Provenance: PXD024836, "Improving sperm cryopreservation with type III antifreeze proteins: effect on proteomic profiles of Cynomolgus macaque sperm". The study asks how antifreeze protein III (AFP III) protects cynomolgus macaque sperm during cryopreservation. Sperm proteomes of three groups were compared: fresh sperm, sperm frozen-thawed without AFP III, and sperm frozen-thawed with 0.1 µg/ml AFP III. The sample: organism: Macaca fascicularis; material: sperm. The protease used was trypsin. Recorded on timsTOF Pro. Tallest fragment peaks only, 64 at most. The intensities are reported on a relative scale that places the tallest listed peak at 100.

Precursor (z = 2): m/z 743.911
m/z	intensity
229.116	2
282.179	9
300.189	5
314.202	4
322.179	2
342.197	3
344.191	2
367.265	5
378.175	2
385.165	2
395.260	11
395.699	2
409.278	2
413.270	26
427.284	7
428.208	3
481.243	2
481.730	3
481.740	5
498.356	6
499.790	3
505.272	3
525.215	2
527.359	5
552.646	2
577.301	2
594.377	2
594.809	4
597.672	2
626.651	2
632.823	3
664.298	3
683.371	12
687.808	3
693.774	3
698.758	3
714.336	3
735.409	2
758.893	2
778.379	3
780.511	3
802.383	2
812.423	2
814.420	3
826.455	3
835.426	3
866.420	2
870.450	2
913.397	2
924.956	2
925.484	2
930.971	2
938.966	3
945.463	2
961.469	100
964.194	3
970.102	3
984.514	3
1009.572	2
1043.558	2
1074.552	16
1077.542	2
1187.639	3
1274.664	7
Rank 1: IVSLLPSLC[Carbamidomethyl]LSER
Estimated confidence: 90%
Mods: carbamidomethylation on C9 | Chemical formula: C65H115N17O20S | Calculated monoisotopic mass: 1485.8225 Da | Explained intensity: 55% | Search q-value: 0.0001 | Specificity: one end was not made by the enzyme
Annotation:
229.116	2	n/a
282.179	9	b3-H2O
300.189	5	b3
314.202	4	int SLL
322.179	2	n/a
342.197	3	n/a
344.191	2	n/a
367.265	5	n/a
378.175	2	n/a
385.165	2	n/a
395.260	11	b4-H2O
395.699	2	n/a
409.278	2	n/a
413.270	26	b4
427.284	7	n/a
428.208	3	n/a
481.243	2	y8²⁺
481.730	3	n/a
481.740	5	n/a
498.356	6	n/a
499.790	3	n/a
505.272	3	n/a
525.215	2	n/a
527.359	5	n/a
552.646	2	n/a
577.301	2	n/a
594.377	2	n/a
594.809	4	n/a
597.672	2	n/a
626.651	2	n/a
632.823	3	n/a
664.298	3	y5
683.371	12	n/a
687.808	3	n/a
693.774	3	n/a
698.758	3	n/a
714.336	3	n/a
735.409	2	precursor-NH3²⁺
758.893	2	n/a
778.379	3	n/a
780.511	3	n/a
802.383	2	n/a
812.423	2	n/a
814.420	3	n/a
826.455	3	n/a
835.426	3	n/a
866.420	2	n/a
870.450	2	n/a
913.397	2	n/a
924.956	2	n/a
925.484	2	n/a
930.971	2	n/a
938.966	3	n/a
945.463	2	n/a
961.469	100	y8
964.194	3	n/a
970.102	3	n/a
984.514	3	n/a
1009.572	2	n/a
1043.558	2	n/a
1074.552	16	y9
1077.542	2	n/a
1187.639	3	y10
1274.664	7	y11